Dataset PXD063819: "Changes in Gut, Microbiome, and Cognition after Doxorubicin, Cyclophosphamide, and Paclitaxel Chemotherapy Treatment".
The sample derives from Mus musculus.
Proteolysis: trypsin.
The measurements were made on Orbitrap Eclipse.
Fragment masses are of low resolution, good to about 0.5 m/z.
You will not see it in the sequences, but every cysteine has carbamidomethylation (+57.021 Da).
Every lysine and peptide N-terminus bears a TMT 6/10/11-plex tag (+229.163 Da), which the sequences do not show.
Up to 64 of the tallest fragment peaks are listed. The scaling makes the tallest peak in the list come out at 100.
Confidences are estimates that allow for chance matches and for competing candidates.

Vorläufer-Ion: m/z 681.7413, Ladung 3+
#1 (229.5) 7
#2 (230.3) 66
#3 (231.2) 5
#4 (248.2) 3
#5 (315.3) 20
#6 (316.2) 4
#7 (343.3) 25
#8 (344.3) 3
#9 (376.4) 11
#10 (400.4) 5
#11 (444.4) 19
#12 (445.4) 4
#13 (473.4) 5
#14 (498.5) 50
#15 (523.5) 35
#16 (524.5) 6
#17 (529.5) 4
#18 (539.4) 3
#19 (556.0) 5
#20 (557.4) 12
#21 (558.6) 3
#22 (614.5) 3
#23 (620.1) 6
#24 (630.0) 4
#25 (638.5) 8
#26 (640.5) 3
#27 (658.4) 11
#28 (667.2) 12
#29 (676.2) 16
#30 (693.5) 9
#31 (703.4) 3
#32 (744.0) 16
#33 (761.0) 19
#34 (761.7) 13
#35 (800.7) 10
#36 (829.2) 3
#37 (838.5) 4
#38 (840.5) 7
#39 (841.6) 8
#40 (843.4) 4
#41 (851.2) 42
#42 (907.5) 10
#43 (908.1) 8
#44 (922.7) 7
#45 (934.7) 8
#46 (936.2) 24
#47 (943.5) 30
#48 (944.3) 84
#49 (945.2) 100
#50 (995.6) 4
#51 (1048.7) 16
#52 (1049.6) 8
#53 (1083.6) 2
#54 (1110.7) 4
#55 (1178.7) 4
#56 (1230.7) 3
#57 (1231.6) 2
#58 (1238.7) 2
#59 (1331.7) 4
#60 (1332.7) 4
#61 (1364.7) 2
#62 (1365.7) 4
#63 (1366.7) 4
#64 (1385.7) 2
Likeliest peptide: ITITFQDKDFK, 99%
Mods: only the fixed ones | Elemental formula: C87[13C]12H158N17[15N]3O25 | Monoisotopic mass: 2042.2021 Da | Mass error: +0.0 ppm | Cleavages seen: 10 of 10 | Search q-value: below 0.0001 | Protein: Galectin-2 (Lgals2, Q9CQW5) | Observed mass: 2042.202 Da
Ions assigned:
a1 315.3
b1 343.3
y1 376.4
b2 444.4
b2 iso1 445.4
y4^2+ 498.5
y2 523.5
y2 iso1 524.5
a3 529.5
b3-18 539.4
y5^2+ 556.0
b3 557.4
b3 iso1 558.6
y6^2+ 620.1
y3 638.5
b4-18 640.5
b4 658.4
parent-18^3+ 676.2
y7^2+ 693.5
b8^2+ 703.4
y8^2+ 744.0
b9^2+ 761.0
y9^2+ 800.7
y10^2+ 851.2
y4 995.6
b7 1048.7
b7 iso1 1049.6
y5 1110.7
y6 1238.7
y7 1385.7